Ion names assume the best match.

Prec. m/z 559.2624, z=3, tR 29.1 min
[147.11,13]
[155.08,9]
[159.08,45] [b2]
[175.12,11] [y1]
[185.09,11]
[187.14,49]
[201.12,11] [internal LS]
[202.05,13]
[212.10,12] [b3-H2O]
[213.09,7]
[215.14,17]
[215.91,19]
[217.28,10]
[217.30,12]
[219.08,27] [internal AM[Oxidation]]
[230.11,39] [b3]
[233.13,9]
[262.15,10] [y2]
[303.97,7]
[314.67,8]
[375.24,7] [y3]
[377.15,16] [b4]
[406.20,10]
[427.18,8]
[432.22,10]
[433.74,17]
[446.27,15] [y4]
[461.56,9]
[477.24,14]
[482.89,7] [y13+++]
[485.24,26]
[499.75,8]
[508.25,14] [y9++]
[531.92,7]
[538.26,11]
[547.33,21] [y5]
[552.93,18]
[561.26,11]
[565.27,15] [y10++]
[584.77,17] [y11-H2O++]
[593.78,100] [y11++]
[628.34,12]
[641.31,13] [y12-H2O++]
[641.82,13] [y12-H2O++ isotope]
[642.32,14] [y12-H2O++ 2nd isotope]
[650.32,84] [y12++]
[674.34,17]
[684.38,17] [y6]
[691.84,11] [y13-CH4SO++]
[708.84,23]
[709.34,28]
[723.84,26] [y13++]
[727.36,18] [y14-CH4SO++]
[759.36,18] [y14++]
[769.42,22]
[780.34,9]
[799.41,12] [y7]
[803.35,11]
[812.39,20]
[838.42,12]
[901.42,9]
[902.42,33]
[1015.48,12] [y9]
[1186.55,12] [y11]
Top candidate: SAAM[Oxidation]LGNSEDHTALSR
Chance of being right: 99%
Modified residues: oxidation on M4; Formula: C66H110N22O27S; Theoretical neutral mass: 1674.7631 Da; Backbone bonds with an ion: 13 of 15; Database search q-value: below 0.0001; From protein: Sorting nexin-2 (SNX2, Q2TBW7); Precursor neutral mass: 1674.765 Da; Residues whose order the peaks leave open: S1-A2, S8-E9

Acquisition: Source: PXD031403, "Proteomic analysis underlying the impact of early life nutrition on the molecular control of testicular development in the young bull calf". The sample derives from Bos taurus. Sample details: material: testes parenchyma. Protein digestion was performed with trypsin. The mass spectrometer used was Q Exactive, with HCD as the fragmentation method.